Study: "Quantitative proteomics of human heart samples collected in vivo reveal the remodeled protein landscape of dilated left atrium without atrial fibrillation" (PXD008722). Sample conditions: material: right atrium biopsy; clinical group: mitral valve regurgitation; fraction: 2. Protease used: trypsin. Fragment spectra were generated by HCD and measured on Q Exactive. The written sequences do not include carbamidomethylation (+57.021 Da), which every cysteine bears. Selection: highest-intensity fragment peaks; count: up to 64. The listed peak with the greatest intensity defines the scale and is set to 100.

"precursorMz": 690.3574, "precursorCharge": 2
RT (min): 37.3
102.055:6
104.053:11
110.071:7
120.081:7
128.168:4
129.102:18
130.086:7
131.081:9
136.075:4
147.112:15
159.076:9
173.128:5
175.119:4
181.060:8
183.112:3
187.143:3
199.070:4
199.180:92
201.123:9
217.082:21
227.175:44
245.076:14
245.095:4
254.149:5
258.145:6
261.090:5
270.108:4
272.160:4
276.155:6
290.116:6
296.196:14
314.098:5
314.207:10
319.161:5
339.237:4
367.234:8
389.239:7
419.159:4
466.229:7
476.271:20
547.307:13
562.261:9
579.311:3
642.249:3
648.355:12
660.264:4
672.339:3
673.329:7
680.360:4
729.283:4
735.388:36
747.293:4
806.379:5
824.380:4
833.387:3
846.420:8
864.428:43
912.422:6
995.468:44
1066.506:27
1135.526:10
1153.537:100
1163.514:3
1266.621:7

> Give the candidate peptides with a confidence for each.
{"LLSAMESTASLEK": 0.99}

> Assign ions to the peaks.
- 102.055: Imm-E
- 104.053: Imm-M
- 129.102: y1-H2O
- 130.086: y1-NH3
- 131.081: SA-CO internal
- 147.112: y1
- 159.076: SA internal
- 173.128: LS-CO internal
- 183.112: LS-H2O internal
- 199.070: ES-H2O internal
- 199.180: a2
- 201.123: LS internal
- 217.082: ES internal
- 227.175: b2
- 254.149: LSA-H2O internal
- 258.145: y2-H2O
- 261.090: ME internal
- 272.160: LSA internal
- 276.155: y2
- 290.116: SAM internal
- 296.196: b3-H2O
- 314.207: b3
- 367.234: b4-H2O
- 389.239: y3
- 419.159: SAME internal
- 476.271: y4
- 547.307: y5
- 648.355: y6
- 735.388: y7
- 846.420: y8-H2O
- 864.428: y8
- 995.468: y9
- 1066.506: y10
- 1135.526: y11-H2O
- 1153.537: y11
- 1266.621: y12

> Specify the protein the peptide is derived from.
Cardiomyopathy-associated protein 5 (CMYA5, Q8N3K9), residues 3665 to 3677.

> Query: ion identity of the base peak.
The signal at m/z 1153.537 corresponds to y11, namely the last 11 residues (SAMESTASLEK), charge 1+.

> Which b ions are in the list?
b2 and b3.